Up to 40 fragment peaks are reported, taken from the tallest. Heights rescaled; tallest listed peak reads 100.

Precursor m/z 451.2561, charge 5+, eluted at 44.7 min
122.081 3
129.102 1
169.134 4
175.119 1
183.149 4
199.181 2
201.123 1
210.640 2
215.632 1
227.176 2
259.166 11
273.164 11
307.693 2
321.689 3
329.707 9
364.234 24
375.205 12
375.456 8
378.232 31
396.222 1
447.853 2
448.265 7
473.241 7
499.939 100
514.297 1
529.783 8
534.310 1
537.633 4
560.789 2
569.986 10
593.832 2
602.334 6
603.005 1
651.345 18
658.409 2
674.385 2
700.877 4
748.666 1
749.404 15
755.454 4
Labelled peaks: 175.12 -> y1, 473.24 -> y7 2+, 529.78 -> y8 2+, 593.83 -> y9 2+, 396.22 -> y9 3+, 651.35 -> y10 2+, 700.88 -> y11 2+, 749.40 -> y12 2+, 499.94 -> y12 3+, 537.63 -> y13 3+, 569.99 -> y14 3+, 602.33 -> y15 3+, 448.27 -> b3, 273.16 -> b4 2+, 321.69 -> b5 2+, 755.45 -> b6, 378.23 -> b6 2+, 215.63 -> b3-H2O 2+, 447.85 -> p-NH3 5+
Candidate sequences:
1. RKYPPLPVDKLEEEINRR, confident
PTMs: none; Formula: C100H166N30O29; Monoisotopic mass: 2251.2437 Da; Precursor error: +0.2 ppm; Explained intensity: 71%; Taxon: Homo sapiens; Measured neutral mass: 2251.244 Da; Order taken from the database: R1-Y3, E12-R17

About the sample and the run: The sample is from Homo sapiens. Method used for fragmentation: HCD.